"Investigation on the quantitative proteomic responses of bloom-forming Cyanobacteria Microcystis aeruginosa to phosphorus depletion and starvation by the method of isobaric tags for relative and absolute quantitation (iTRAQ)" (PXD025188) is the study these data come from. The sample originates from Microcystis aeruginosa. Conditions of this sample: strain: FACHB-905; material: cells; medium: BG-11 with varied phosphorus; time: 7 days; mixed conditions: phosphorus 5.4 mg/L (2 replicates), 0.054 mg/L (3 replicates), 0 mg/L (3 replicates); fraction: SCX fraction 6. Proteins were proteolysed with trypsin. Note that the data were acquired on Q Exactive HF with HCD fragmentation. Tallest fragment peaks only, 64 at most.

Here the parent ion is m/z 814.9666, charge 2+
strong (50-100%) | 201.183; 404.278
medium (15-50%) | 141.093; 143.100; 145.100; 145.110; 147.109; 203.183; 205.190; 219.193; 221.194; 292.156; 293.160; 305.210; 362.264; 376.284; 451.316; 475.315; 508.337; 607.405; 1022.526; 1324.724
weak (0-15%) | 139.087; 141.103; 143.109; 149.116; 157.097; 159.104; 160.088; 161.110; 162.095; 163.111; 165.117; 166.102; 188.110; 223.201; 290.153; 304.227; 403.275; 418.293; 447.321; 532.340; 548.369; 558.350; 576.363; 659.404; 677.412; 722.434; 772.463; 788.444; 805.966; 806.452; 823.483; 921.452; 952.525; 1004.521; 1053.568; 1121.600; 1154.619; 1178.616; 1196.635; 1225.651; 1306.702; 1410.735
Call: [iTRAQ8plex]-VATTETN[Deamidated]VGK[iTRAQ8plex] - 99%
PTMs: an iTRAQ 8-plex tag on the N-terminus, deamidation on N7 and an iTRAQ 8-plex tag on K10
Formula: C56[13C]14H121N17[15N]2O24
Calculated monoisotopic mass: 1627.9242 Da
Precursor mass error: -3.4 ppm
Share of listed intensity explained: 41%
Precursor neutral mass: 1627.919 Da
Annotated peaks: 451.316 [y1] | 508.337 [y2] | 607.405 [y3] | 722.434 [y4] | 823.483 [y5] | 952.525 [y6] | 1053.568 [y7] | 1154.619 [y8] | 1225.651 [y9] | 404.278 [b1] | 475.315 [b2] | 576.363 [b3] | 677.412 [b4] | 806.452 [b5] | 1022.526 [b7] | 1121.600 [b8] | 1178.616 [b9] | 558.350 [b3-H2O] | 659.404 [b4-H2O] | 788.444 [b5-H2O] | 1004.521 [b7-H2O] | 376.284 [a1] | 447.321 [a2] | 548.369 [a3] | 805.966 [precursor-H2O++] | 305.210 [whole tag]